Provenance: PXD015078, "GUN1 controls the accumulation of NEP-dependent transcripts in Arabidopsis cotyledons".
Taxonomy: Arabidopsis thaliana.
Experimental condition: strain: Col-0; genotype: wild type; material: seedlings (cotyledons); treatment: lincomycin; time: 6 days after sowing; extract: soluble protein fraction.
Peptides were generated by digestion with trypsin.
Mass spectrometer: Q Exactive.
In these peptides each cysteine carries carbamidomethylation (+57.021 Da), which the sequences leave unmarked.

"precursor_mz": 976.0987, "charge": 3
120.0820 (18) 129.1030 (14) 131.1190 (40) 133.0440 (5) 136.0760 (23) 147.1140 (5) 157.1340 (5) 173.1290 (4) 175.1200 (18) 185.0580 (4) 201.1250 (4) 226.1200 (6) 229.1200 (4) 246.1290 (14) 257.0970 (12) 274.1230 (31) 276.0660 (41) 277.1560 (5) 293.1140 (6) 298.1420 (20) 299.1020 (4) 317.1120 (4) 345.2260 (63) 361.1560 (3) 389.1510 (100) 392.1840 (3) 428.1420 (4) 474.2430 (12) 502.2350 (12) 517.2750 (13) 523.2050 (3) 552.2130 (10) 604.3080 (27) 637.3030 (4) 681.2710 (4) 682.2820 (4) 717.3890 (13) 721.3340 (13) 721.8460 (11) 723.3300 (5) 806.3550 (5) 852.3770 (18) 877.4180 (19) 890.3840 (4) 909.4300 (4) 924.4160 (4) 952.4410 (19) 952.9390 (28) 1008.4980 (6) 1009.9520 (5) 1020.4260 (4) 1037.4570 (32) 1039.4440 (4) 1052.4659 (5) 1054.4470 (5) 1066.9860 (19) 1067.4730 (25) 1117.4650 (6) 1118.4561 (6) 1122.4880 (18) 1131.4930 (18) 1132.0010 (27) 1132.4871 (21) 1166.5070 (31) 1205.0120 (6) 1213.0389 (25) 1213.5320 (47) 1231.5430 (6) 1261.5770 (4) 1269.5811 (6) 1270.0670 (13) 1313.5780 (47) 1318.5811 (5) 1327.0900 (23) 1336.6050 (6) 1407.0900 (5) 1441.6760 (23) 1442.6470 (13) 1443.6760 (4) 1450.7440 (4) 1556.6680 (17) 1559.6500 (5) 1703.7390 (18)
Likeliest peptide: LCDLYENDSIFDKFECCLSGDGLR
Confidence: very high, 99%
Other contenders: none found
Chemical formula: C124H188N32O44S3
Calculated monoisotopic mass: 2925.2619 Da
Mass error: +4.2 ppm
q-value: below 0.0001
Interpreted peaks: [(175.1200, "y1 +R"), (345.2260, "y3 +GL"), (517.2750, "y5 +GD"), (604.3080, "y6 +S"), (717.3890, "y7 +L"), (877.4180, "y8 +C"), (1037.4570, "y9 +C"), (1166.5070, "y10 +E"), (1313.5780, "y11 +F"), (1441.6760, "y12 +K"), (721.3340, "y12(2+)"), (1556.6680, "y13 +D"), (1703.7390, "y14 +F"), (852.3770, "y14(2+)"), (952.4410, "y16(2+) +SI"), (1009.9520, "y17(2+) +D"), (1066.9860, "y18(2+) +N"), (1131.4930, "y19(2+) +E"), (1213.0389, "y20(2+) +Y"), (1269.5811, "y21(2+) +L"), (1327.0900, "y22(2+) +D"), (1407.0900, "y23(2+) +C"), (274.1230, "b2 +LC"), (389.1510, "b3 +D"), (502.2350, "b4 +L"), (1020.4260, "y9-NH3"), (1122.4880, "y19-H2O(2+)"), (1318.5811, "y22-NH3(2+)"), (890.3840, "b7-H2O"), (246.1290, "a2"), (361.1560, "a3"), (474.2430, "a4"), (173.1290, "int. SI-CO"), (201.1250, "int. SI"), (229.1200, "int. DL"), (276.0660, "int. CD"), (277.1560, "int. LY"), (293.1140, "int. YE"), (299.1020, "int. NDS-H2O"), (317.1120, "int. NDS"), (392.1840, "int. DLY"), (552.2130, "int. CDLY"), (120.0820, "immonium F"), (133.0440, "immonium C(cam)"), (136.0760, "immonium Y"), (952.9390, "y16(2+)+i"), (1132.0010, "y19(2+)+i"), (1213.5320, "y20(2+)+i")]